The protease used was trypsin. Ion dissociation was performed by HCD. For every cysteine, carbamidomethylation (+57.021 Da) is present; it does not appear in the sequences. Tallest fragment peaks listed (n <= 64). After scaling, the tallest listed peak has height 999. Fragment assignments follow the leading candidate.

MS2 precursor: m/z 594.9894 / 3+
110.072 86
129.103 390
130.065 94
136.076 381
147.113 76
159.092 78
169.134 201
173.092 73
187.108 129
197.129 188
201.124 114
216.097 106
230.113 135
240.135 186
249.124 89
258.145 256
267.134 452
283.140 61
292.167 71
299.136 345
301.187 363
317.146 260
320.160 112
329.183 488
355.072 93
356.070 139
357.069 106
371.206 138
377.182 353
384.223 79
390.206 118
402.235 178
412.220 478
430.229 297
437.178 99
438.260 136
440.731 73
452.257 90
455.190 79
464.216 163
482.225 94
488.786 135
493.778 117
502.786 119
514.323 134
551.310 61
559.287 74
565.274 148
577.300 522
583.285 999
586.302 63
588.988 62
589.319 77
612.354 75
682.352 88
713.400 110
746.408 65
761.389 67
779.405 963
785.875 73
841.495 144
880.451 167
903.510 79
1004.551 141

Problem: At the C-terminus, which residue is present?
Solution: It is lysine (K).

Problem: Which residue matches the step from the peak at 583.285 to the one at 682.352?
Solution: Observed 99.067, residue mass 99.068, matched to valine (V).

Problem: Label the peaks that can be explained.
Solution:
- 110.07: immonium H
- 129.10: y1-H2O
- 136.08: immonium Y
- 147.11: y1
- 159.09: immonium W
- 283.14: y5-H2O^2
- 292.17: b2
- 371.21: y3
- 390.21: y7^2
- 437.18: internal-PDSH
- 440.73: y8^2
- 452.26: b7^2
- 493.78: b8-H2O^2
- 502.79: b8^2
- 551.31: b9^2
- 565.27: y5-H2O
- 583.29: y5
- 588.99: parent-H2O^3
- 589.32: parent-NH3^3
- 682.35: y6
- 746.41: y13^2
- 761.39: y7-H2O
- 779.41: y7
- 880.45: y8
- 903.51: b7
- 1004.55: b8

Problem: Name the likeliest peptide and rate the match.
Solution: YKKPSWLTPVPDSHK (firm, 99%)

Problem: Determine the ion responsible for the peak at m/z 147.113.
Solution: Peak m/z 147.113 -> y1: the last residue (K), charge 1+.

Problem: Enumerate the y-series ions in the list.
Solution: y1, y3, y5, y6, y7, y8 and y13.